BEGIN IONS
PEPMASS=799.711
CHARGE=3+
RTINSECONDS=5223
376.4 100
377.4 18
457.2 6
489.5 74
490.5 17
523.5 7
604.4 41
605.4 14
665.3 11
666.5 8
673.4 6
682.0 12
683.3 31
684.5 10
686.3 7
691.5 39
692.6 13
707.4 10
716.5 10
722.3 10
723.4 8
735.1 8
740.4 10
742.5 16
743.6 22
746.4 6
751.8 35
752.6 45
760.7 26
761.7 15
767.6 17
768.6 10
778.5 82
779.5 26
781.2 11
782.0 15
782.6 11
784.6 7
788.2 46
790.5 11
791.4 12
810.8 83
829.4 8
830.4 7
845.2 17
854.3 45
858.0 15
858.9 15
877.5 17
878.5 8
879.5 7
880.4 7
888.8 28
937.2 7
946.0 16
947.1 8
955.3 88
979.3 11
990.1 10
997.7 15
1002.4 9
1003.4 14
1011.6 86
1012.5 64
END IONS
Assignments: y1 +K[TMT6plex] = 376.4, y2 +I = 489.5, y3 +D = 604.4, y4 +S = 691.5, y5 +S = 778.5, y6 +V = 877.5, y12++ = 781.2, y13++ +P = 829.4, y14++ +G = 858.0, y16++ +NQ = 979.3, b6 = 683.3, b7 +G = 740.4, b12++ = 682.0, b15++ +SAV = 810.8, b16++ +S = 854.3, b18++ +SD = 955.3, b19++ +I = 1011.6, b6-H2O = 665.3, b13-H2O++ = 716.5, b18-H2O++ = 946.0, y1 M+1 = 377.4, y2 M+1 = 490.5, y3 M+1 = 605.4, b6 M+1 = 684.5, y4 M+1 = 692.6, y5 M+1 = 779.5, y6 M+1 = 878.5
Candidates, best first: {"NTPQNQGPC[Carbamidomethyl]YDSSAVSSDIK[TMT6plex]": "firm, 99%"}
Modifications: carbamidomethylation on C9 and a TMT 6/10/11-plex tag on K20; Cleavages seen: 11 of 19; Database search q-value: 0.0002

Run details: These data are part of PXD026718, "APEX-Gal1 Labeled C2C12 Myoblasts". Species sampled: Mus musculus. Recorded for this sample: strain: C2C12; material: myoblast cells; treatment: APEX-galectin-1 proximity labeling; extract: streptavidin enrichment of biotinylated proteins. Proteolysis was carried out with trypsin. Spectra were acquired by CID fragmentation; the instrument was Orbitrap Fusion. MS2 resolution: low (0.5 m/z tolerance).